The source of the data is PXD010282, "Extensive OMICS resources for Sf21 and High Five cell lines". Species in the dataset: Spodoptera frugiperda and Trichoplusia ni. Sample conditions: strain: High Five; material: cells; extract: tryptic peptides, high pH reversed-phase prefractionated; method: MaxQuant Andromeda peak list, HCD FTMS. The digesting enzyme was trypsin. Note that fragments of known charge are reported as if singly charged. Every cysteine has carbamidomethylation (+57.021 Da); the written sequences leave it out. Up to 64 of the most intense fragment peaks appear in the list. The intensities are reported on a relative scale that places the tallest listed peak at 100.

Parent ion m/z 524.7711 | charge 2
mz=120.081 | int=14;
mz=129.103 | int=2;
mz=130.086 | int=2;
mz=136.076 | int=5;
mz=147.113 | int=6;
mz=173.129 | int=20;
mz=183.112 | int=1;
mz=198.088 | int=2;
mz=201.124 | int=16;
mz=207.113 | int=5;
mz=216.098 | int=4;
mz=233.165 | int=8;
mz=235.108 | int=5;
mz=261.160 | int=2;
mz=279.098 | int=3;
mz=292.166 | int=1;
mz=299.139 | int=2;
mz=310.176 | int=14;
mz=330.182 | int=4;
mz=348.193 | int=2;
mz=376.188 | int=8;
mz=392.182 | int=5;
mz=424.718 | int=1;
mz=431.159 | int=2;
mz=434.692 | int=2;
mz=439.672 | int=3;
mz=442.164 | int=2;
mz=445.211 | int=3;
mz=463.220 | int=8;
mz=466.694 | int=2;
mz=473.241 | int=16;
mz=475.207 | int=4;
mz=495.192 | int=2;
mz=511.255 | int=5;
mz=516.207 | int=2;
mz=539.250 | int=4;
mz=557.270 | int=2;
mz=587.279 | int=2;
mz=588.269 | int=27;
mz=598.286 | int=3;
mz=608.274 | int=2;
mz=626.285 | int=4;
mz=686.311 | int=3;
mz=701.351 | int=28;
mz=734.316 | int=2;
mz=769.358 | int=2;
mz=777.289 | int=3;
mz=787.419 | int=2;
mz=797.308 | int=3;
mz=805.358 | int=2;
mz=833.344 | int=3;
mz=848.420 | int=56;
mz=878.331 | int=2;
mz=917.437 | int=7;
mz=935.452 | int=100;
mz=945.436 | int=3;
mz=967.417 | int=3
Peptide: ISFIDYYK
Posterior probability: 0.99
Next best: -
Mods: none
Monoisotopic mass: 1047.5277 Da
Mass error: -0.0 ppm
Bonds covered: 7 of 7
Protein: Piwi-like protein Ago3 (LOC113491833, A0A7E5V964)
Order not shown by the fragments: none
Fragment annotation: {"120.081": "F immonium", "129.103": "y(1)-H2O", "130.086": "y(1)-NH3", "136.076": "Y immonium", "147.113": "y(1)", "173.129": "a(2)", "183.112": "b(2)-H2O", "201.124": "b(2)", "207.113": "internal SF-CO", "233.165": "internal FI-CO", "235.108": "internal SF", "261.160": "internal FI", "279.098": "internal DY", "292.166": "y(2)-H2O", "310.176": "y(2)", "330.182": "b(3)-H2O", "348.193": "b(3)", "376.188": "internal FID", "392.182": "internal IDY", "424.718": "y(6)²⁺", "442.164": "internal DYY", "463.220": "internal SFID", "473.241": "y(3)", "539.250": "internal FIDY", "588.269": "y(4)", "701.351": "y(5)", "848.420": "y(6)", "917.437": "y(7)-H2O", "935.452": "y(7)"}